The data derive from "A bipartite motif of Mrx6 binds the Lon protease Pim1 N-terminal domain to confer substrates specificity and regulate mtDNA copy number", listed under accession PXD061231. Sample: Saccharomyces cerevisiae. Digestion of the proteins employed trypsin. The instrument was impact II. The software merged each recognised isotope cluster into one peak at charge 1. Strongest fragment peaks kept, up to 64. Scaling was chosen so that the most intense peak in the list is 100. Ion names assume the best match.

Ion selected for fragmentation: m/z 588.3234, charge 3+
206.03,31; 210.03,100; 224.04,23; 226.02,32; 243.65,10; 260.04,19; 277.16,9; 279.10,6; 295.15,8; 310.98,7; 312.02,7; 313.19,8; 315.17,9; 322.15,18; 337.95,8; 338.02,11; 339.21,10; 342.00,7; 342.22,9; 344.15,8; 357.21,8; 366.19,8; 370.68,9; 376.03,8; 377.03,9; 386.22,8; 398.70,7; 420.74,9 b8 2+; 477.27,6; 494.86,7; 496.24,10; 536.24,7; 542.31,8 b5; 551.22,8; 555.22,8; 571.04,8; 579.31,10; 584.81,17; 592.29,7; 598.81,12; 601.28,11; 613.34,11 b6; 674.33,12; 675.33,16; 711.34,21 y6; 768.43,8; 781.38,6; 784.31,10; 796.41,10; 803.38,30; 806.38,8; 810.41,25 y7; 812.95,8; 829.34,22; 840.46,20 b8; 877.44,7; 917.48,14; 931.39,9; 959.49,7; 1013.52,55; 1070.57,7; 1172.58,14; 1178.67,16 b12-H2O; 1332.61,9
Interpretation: IRNTGAQVIVSGAYWK
Match confidence: strong, 90%
Other contenders: none found
PTMs: none; Elemental formula: C80H127N23O22; Monoisotopic mass: 1761.9526 Da; Error: -2.4 ppm; Order taken from the database: I1-G5, Q7-V8, S11-K16